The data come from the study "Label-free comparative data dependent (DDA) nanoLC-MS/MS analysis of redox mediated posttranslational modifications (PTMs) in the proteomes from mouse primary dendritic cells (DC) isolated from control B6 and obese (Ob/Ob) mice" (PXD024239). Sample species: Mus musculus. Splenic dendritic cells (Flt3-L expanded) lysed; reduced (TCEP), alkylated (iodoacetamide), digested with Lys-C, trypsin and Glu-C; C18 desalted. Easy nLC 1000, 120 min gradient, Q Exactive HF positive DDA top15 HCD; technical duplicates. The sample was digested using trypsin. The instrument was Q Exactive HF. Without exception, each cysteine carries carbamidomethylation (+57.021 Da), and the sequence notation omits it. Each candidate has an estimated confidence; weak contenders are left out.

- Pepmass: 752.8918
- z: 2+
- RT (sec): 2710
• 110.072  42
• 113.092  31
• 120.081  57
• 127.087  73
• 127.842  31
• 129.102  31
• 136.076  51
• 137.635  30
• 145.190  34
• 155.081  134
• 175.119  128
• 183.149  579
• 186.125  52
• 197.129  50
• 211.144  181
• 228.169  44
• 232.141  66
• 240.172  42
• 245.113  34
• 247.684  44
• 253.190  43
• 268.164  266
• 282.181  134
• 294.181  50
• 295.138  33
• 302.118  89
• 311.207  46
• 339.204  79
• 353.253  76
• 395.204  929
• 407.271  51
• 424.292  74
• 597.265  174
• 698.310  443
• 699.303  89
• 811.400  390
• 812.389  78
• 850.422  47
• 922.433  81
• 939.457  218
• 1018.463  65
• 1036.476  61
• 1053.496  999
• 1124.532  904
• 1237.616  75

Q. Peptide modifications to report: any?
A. No reportable modification.

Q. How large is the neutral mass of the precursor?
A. 1503.769 Da, where the mass equals 2 times (m/z − 1.00728).

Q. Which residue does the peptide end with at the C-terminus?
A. Arginine, written R.

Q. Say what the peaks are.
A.
175.119 y1 +R
232.141 y2 +G
395.204 y3 +Y
597.265 y5 +SD
698.310 y6 +T
811.400 y7 +L
939.457 y8 +Q
1053.496 y9 +N
1124.532 y10 +A
1237.616 y11 +L
268.164 b3 +LGP
922.433 y8-17
1036.476 y9-17
240.172 a3
127.087 internal GP-28
155.081 internal GP
183.149 internal PL-28
211.144 internal PL
282.181 internal PLA
339.204 internal GPLA
136.076 immonium Y

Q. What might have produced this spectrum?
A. LGPLANQLTSDYGR (almost certain, 99%)